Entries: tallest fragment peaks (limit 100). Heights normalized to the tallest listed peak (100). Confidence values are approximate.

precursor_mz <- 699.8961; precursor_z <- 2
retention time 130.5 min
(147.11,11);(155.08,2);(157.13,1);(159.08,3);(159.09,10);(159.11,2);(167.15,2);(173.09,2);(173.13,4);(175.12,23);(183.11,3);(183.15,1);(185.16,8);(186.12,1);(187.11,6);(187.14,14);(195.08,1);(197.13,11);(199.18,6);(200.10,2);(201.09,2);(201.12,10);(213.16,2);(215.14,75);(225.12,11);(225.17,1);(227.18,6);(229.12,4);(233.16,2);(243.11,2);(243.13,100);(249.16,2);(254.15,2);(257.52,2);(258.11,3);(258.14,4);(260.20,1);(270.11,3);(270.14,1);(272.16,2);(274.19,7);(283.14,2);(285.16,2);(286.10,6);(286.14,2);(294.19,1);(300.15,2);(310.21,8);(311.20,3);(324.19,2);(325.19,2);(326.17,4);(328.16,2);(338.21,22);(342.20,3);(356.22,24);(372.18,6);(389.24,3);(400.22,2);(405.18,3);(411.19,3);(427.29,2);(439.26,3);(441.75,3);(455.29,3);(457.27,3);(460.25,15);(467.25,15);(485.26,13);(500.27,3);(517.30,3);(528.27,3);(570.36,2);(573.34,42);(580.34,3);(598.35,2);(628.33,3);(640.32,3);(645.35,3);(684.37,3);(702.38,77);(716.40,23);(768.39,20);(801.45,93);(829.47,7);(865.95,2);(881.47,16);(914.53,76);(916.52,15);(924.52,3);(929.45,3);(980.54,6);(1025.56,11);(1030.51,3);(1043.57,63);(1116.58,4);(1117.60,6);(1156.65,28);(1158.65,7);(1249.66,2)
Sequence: ELLELVELE(+57.02)VR 0.90
Chemical formula: C62H107N15O21; Precursor mass error: +0.8 ppm; Explained intensity: 72%; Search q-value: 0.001; From protein: Elongation factor Tu (tuf, Q6MJ00); Residues whose order the peaks leave open: E1-L2
Explained peaks: {"175.12": "y1", "274.19": "y2", "460.25": "y3", "573.34": "y4", "702.38": "y5", "801.45": "y6", "914.53": "y7", "1043.57": "y8", "1156.65": "y9", "243.13": "b2", "356.22": "b3", "485.26": "b4", "598.35": "b5", "684.37": "y5-18", "1025.56": "y8-18", "225.12": "b2-18", "338.21": "b3-18", "467.25": "b4-18", "580.34": "b5-18", "215.14": "a2", "457.27": "a4", "185.16": "int(LV-28)", "199.18": "int(LL-28)", "201.12": "int(VE-28)", "213.16": "int(LV)", "227.18": "int(LL)", "229.12": "int(VE)", "272.16": "int(LE(+57.02)-28)", "300.15": "int(LE(+57.02))", "324.19": "int(ELV-18)", "342.20": "int(ELV)", "455.29": "int(LELV)", "528.27": "int(VELE(+57.02))"}

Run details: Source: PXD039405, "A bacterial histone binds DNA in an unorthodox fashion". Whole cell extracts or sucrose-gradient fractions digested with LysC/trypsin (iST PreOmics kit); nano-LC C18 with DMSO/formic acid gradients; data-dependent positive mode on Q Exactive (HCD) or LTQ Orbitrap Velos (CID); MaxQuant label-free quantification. Recorded for this sample: organism: Bdellovibrio bacteriovorus; material: cells; extract: whole cell extract; method: Q Exactive, HCD, 120 min gradient. The digestion used trypsin. Precursors were fragmented using HCD.